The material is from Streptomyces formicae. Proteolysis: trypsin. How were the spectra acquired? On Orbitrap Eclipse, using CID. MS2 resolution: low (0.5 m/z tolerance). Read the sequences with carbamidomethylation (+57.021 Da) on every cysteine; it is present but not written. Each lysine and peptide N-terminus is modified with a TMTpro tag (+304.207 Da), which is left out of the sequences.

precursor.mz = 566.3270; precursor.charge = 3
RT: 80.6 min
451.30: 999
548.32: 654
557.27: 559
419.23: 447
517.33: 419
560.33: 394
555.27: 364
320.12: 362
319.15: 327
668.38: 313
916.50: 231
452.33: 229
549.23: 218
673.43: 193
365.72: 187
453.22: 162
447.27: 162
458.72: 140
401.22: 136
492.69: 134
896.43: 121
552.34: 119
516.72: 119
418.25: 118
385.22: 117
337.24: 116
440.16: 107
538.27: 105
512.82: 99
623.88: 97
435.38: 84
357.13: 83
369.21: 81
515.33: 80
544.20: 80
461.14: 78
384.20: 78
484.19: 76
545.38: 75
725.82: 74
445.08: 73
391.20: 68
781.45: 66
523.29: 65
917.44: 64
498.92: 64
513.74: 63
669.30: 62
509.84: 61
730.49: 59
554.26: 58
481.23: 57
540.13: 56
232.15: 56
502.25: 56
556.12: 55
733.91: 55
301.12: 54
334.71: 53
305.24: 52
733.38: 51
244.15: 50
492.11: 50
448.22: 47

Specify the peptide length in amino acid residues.
It contains 14 residues.

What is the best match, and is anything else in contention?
{"AALLGADLLDAHGR": 0.99}

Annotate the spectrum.
y2 232.15
y6++ 334.71
b4++ 337.24
y3 369.21
y7++ 391.20
a2 419.23
y4 440.16
b2 447.27
b2 isotope 448.22
b7++ 458.72
y9++ 484.19
y10++ 512.82
b8++ 515.33
y5-NH3 538.27
y5 555.27
y5 isotope 556.12
y6 668.38
y6 isotope 669.30
b4 673.43
b5 730.49
b12++ 733.38
y7 781.45
y8 896.43
b7 916.50
b7 isotope 917.44

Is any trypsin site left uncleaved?
No.

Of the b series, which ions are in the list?
b2, b4, b5, b7, b8 and b12.

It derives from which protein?
Putative glycogen debranching enzyme N-terminal domain-containing protein (KY5_5949, A0A291QHH0), residues 424 to 437.